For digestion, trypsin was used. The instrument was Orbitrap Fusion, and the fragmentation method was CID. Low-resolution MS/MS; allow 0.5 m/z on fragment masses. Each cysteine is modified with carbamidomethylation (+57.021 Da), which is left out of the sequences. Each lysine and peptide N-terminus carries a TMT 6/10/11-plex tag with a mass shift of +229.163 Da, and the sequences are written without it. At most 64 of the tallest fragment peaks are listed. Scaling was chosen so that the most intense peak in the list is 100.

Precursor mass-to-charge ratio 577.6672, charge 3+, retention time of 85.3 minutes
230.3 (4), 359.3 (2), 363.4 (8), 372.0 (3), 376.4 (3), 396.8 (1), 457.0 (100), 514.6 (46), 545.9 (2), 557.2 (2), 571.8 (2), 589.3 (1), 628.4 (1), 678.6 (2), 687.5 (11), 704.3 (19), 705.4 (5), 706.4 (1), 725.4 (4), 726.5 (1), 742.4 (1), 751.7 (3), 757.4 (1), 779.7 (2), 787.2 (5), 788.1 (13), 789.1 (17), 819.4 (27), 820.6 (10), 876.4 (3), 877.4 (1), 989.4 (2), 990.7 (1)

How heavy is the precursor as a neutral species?
Using (m/z − 1.00728) × 3, the mass is 1729.980 Da.

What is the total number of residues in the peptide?
Residue count: 11.

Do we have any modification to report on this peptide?
Modifications to report: none.

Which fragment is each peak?
y1+ = 376.4; y4++ = 372.0; y6++ = 457.0; y7++ = 514.6; b1+ = 359.3; b4+ = 704.3; b5+ = 819.4; b6+ = 876.4; b7+ = 989.4; y4-NH3+ = 725.4; b4+ 13C = 705.4; y4-NH3+ 13C = 726.5; b6+ 13C = 877.4

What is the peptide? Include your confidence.
EVMDDGLPLRK
Assignment confidence: confident, 99%
Next best: n/a

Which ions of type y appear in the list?
y1, y4, y6 and y7.

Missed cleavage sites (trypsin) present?
1 missed, following R10.